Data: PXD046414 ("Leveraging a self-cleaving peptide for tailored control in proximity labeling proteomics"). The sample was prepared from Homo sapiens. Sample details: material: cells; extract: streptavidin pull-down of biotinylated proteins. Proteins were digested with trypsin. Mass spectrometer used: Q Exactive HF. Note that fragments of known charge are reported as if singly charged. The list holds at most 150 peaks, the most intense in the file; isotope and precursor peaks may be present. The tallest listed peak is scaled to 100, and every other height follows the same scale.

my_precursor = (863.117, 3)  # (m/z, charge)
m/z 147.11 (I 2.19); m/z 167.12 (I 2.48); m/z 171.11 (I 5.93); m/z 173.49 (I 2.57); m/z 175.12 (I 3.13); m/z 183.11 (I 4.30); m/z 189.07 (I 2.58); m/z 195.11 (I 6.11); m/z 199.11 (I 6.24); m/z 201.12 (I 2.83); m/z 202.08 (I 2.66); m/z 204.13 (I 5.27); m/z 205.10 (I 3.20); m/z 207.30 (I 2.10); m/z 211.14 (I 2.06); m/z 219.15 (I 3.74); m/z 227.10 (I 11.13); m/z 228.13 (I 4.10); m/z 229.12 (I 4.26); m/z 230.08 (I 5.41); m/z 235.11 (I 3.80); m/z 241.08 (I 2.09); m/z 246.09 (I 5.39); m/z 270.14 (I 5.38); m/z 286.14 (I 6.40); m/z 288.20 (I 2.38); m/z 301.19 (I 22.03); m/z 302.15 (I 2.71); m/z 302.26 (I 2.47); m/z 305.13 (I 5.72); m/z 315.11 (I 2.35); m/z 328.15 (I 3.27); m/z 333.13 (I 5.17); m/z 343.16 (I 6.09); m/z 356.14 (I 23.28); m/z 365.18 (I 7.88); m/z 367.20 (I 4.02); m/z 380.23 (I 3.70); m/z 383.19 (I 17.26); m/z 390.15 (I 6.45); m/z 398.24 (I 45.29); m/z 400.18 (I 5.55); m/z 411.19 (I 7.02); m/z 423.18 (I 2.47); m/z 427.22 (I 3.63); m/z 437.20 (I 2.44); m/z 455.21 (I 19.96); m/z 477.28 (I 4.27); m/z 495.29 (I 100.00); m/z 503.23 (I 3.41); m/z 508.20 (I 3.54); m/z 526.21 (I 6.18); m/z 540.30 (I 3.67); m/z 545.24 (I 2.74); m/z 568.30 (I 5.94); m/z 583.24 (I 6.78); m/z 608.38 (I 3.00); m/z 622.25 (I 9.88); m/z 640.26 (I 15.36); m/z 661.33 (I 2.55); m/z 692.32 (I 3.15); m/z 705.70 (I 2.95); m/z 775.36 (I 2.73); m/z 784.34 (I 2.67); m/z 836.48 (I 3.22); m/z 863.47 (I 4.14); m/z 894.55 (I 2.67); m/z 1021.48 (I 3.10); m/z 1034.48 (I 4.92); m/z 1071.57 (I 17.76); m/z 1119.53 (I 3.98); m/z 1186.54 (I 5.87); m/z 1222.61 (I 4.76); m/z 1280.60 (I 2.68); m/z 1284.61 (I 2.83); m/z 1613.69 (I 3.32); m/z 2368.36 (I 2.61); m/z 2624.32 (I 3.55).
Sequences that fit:
#1 (pyro)-QEGLDGGLPEEVLFGNLDLLPPPGK | very high, 99%
Mods: cyclisation to pyroglutamate on the N-terminus
Elemental formula: C118H183N27O38
Matched intensity: 67%
Backbone bonds with an ion: 11 of 24
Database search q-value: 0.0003
Protein's organism: Homo sapiens
Measured neutral mass: 2586.329 Da
Order not fixed by the main ion series: Q1-E2, G3-L4, L8-L17, D18-L20
Annotated peaks: 147.11 y1 | 167.12 internal PP-CO | 171.11 internal GL | 195.11 internal PP | 199.11 internal PE-CO | 201.12 internal LD-CO | 204.13 y2 | 205.10 internal FG | 227.10 internal PE | 228.13 internal NL | 229.12 internal LD | 230.08 internal DGG | 241.08 b2 | 286.14 internal GLD | 301.19 y3 | 343.16 internal NLD | 356.14 internal PEE | 380.23 y4-H2O | 383.19 a4 | 398.24 y4 | 400.18 internal GNLD | 411.19 b4 | 455.21 internal PEEV | 495.29 y5 | 508.20 b5-H2O | 526.21 b5 | 568.30 internal PEEVL | 583.24 b6 | 622.25 b7-H2O | 640.26 b7 | 836.48 y8